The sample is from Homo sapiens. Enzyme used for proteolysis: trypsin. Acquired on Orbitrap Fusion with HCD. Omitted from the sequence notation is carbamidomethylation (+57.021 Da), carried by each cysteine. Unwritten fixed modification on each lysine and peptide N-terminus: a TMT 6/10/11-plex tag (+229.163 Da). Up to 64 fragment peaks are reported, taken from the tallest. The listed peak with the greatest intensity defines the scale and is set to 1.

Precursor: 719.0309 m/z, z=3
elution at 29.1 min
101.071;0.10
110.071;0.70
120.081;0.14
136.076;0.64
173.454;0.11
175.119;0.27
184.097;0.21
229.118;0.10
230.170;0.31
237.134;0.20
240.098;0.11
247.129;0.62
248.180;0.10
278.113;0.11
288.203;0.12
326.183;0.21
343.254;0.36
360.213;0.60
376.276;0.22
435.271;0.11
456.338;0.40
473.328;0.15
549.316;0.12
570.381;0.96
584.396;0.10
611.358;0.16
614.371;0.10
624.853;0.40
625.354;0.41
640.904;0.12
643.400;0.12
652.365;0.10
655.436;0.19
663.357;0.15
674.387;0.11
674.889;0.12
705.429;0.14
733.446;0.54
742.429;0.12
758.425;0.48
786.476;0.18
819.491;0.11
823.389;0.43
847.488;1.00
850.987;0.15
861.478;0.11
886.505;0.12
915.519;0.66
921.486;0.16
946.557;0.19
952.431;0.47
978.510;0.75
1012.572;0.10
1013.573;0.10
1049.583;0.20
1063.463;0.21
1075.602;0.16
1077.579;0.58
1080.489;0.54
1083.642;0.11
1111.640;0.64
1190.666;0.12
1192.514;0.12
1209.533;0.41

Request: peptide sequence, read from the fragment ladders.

Precursor neutral mass is 2154.071 Da (m/z 719.0309, charge state 3+).

y series, C-terminal residue first, counted from water plus a proton (19.018):
y1 175.119: +156.101 = R
y2 288.203: +113.084 = L/I
y3 435.271: +147.068 = F
y4 549.316: +114.045 = N
y5 663.357: +114.041 = N
y6 823.389: +160.032 = C(+57.02)
y7 952.431: +129.042 = E
y8 1080.489: +128.058 = Q
y9 1209.533: +129.044 = E
From the last y ion up to MH+: 945.55 = a gap, not read here

b ladder, read from the N-terminal end, beginning with a proton (1.007):
b1 343.254: +342.247 = L/I with the terminal +229.16
b2 456.338: +113.084 = L/I
b3 570.381: +114.043 = N
b4 733.446: +163.065 = Y
b5 847.488: +114.042 = N
b6 946.557: +99.069 = V
b7 1075.602: +129.045 = E

The match is IINYNVEQECNNFLR (calculated mass 2154.073 Da). Note that the steps do not separate L from I.

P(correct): 99%
Peak assignments: 101.071 = immonium Q | 120.081 = immonium F | 136.076 = immonium Y | 175.119 = y1+ | 229.118 = internal VE | 230.170 = cleaved tag | 278.113 = internal NY | 288.203 = y2+ | 343.254 = b1+ | 435.271 = y3+ | 456.338 = b2+ | 549.316 = y4+ | 570.381 = b3+ | 663.357 = y5+ | 733.446 = b4+ | 819.491 = a5+ | 823.389 = y6+ | 847.488 = b5+ | 946.557 = b6+ | 952.431 = y7+ | 1063.463 = y8-NH3+ | 1075.602 = b7+ | 1080.489 = y8+ | 1192.514 = y9-NH3+ | 1209.533 = y9+